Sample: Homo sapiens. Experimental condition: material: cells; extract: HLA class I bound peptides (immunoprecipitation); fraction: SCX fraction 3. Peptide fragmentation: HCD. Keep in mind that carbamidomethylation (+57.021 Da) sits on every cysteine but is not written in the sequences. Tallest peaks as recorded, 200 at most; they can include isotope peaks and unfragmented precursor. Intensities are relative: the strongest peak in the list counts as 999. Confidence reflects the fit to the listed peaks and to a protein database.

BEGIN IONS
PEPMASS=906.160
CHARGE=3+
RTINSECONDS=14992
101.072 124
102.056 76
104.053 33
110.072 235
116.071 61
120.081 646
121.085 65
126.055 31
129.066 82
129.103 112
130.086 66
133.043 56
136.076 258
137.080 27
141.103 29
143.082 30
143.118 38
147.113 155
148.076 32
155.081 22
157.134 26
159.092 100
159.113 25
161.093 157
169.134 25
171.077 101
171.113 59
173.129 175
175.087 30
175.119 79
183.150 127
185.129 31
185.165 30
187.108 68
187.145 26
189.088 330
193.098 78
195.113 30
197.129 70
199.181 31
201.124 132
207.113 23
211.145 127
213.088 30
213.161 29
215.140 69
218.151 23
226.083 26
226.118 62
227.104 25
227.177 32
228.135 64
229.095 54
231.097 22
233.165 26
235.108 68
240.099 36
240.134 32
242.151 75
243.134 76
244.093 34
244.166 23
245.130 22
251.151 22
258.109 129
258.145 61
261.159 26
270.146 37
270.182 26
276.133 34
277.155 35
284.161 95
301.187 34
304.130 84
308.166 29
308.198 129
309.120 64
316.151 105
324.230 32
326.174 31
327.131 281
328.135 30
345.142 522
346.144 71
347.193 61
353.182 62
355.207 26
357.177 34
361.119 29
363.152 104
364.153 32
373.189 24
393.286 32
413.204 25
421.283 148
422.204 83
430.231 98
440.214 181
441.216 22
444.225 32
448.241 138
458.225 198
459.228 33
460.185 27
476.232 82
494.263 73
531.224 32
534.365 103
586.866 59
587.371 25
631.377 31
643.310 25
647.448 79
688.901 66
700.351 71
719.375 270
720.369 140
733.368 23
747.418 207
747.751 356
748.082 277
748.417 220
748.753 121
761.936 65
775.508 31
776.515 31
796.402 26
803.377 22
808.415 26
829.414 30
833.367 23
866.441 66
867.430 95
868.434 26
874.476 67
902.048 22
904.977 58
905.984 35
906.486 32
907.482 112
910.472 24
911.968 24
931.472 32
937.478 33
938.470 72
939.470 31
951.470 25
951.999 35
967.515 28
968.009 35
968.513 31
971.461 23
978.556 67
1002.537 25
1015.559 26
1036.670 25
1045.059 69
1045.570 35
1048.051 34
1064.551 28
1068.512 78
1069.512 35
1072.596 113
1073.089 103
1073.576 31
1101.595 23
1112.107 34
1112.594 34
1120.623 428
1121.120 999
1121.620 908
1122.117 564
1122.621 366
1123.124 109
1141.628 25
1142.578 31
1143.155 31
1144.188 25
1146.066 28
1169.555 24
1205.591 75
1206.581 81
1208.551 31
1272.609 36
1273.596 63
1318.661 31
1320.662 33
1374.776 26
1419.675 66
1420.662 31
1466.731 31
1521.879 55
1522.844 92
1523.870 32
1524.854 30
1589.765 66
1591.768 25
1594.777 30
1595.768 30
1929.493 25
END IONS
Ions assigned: y1 +K at 147.113 | y3 +AE at 347.193 | y4 +F at 494.263 | y6 +PQ at 719.375 | y7 +F at 866.441 | y8 +A at 937.478 | y9 +M at 1068.512 | y10 +H at 1205.591 | y11 +L at 1318.661 | y12++ +F at 733.368 | y19++ at 1120.623 | b2 +TS at 189.088 | b4 +SS at 363.152 | b5 +I at 476.232 | y1-H2O at 129.103 | y1-NH3 at 130.086 | y2-H2O at 258.145 | y19-NH3++ at 1112.107 | b2-H2O at 171.077 | b3-H2O at 258.109 | b4-H2O at 345.142 | b5-H2O at 458.225 | a2 at 161.093 | a5 at 448.241 | int IPP at 308.198 | int PII at 324.230 | int FPQ at 373.189 | int IPPI at 421.283 | int AFPQ at 444.225 | int PPIIL at 534.365 | int PPIILL at 647.448 | imm(Q) at 101.072 | imm(E) at 102.056 | imm(M) at 104.053 | imm(H) at 110.072 | imm(F) at 120.081 | imm(F) 13C at 121.085 | b4-H2O 13C at 346.144 | b4 13C at 364.153 | b5-H2O 13C at 459.228 | y9 13C at 1069.512 | y19++ 13C at 1121.120 | y19++ 13C2 at 1121.620 | y19++ 13C3 at 1122.117
Assignment: TSSSIPPIILLQFLHMAFPQFAEK picked at isotope +1
Confidence in the match: 85%
Molecular formula: C129H199N29O33S | Calculated mass: 2714.4506 Da | Matched intensity: 46% | Observed mass: 2715.458 Da (M+1 peak) | Order taken from the database: T1-S2, P6-Q12, P19-Q20, A22-E23